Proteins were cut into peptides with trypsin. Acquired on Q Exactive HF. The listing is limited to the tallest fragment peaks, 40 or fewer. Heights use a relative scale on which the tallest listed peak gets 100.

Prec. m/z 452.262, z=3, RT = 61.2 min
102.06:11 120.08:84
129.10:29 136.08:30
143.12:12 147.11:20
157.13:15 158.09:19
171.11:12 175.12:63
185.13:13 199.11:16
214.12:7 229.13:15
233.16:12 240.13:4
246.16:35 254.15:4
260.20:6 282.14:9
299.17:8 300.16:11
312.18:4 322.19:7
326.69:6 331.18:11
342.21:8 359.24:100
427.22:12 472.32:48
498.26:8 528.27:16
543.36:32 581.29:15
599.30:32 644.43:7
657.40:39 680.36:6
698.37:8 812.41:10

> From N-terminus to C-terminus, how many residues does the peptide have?
Its length is 13 residues.

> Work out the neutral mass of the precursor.
(m/z − 1.00728) × 3 = 1353.764 Da.

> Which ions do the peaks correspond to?
y1 +R	175.12
y2 +A	246.16
y3 +L	359.24
y4 +L	472.32
y5 +A	543.36
y6 +N	657.40
b2 +TP	199.11
b3 +T	300.16
b5 +ID	528.27
b6 +A	599.30
b7 +V	698.37
b8 +N	812.41
y1-NH3	158.09
y2-NH3	229.13
y3-NH3	342.21
b3-H2O	282.14
b6-H2O	581.29
b7-H2O	680.36
a2	171.11
internal-AL-CO	157.13
internal-AL	185.13
internal-VN	214.12
internal-NAL	299.17
internal-PTID	427.22
internal-PTIDA	498.26

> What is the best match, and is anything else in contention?
TPTIDAVNALLAR
P(correct): 99%

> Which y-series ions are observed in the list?
y1, y2, y3, y4, y5 and y6.

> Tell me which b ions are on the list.
b2, b3, b5, b6, b7 and b8.

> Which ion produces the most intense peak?
m/z 359.24 is due to y3, that is, the last 3 residues (LAR), charge 1+.